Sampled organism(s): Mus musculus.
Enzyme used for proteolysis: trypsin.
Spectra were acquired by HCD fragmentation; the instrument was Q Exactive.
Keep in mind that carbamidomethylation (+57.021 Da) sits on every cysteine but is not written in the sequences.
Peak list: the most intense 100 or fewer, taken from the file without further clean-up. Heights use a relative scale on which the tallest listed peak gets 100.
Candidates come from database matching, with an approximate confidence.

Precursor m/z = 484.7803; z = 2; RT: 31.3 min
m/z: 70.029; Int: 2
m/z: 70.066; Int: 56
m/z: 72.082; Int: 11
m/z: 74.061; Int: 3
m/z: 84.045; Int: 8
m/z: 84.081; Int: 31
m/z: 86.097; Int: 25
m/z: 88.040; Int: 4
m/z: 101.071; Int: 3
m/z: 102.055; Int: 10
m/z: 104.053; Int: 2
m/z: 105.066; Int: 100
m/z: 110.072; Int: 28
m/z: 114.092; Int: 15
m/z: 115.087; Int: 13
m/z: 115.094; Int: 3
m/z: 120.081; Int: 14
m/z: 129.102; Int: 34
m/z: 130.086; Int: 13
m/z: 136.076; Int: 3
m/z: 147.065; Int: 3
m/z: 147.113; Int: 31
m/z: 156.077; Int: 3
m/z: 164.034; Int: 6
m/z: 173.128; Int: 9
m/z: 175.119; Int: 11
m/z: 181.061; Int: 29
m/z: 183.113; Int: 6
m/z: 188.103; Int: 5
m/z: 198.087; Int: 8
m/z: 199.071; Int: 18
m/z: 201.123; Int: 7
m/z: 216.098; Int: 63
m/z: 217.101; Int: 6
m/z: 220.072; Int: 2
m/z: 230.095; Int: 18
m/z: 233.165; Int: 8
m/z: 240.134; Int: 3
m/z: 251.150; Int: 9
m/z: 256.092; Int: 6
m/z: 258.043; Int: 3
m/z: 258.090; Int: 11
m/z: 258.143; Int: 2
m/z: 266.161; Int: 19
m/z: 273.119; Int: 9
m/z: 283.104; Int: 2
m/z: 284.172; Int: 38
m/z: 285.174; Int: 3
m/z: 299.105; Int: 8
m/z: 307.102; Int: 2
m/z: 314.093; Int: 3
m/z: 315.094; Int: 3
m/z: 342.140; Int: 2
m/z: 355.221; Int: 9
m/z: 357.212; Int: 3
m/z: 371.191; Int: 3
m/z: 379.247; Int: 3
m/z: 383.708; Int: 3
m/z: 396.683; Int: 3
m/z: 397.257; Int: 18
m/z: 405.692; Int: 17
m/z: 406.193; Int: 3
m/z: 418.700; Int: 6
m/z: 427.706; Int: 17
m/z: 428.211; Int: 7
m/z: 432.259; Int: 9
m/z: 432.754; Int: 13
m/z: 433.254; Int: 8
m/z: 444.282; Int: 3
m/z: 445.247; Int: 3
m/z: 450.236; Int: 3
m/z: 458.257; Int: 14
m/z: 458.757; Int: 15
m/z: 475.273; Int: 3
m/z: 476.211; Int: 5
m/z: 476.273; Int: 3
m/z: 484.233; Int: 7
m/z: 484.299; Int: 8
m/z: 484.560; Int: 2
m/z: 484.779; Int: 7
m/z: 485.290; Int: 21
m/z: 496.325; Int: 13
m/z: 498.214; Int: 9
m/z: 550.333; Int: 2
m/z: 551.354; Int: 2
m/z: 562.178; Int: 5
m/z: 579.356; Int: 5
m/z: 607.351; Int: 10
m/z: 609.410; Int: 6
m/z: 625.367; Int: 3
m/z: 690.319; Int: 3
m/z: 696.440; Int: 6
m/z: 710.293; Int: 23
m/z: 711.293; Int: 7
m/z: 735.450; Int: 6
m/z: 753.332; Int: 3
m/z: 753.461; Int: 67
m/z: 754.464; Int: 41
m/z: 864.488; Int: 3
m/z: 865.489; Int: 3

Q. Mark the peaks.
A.
147.113,y1
284.172,y2
397.257,y3
496.325,y4
609.410,y5
696.440,y6
753.461,y7
216.098,b2
273.119,b3
129.102,y1-H2O
130.086,y1-NH3
266.161,y2-H2O
379.247,y3-H2O
735.450,y7-H2O
864.488,y8-NH3
432.259,y8-H2O²⁺
432.754,y8-NH3²⁺
198.087,b2-H2O
199.071,b2-NH3
256.092,b3-NH3
342.140,b4-H2O
188.103,a2
484.779,prec²⁺
240.134,internal GSL-H2O
258.143,internal GSL
357.212,internal GSLV
72.082,immonium V
84.045,immonium Q-NH3
84.081,immonium K-NH3
86.097,immonium L/I
101.071,immonium Q
110.072,immonium H
217.101,b2 iso1
285.174,y2 iso1
433.254,y8-NH3²⁺ iso1
754.464,y7 iso1
865.489,y8-NH3 iso1

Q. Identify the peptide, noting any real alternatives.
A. {"SQGSLVLHK": "99%"}

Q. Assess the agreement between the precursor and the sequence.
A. By calculation the m/z is 484.7798, which means an error of +1.0 ppm.

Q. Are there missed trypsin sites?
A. No missed sites.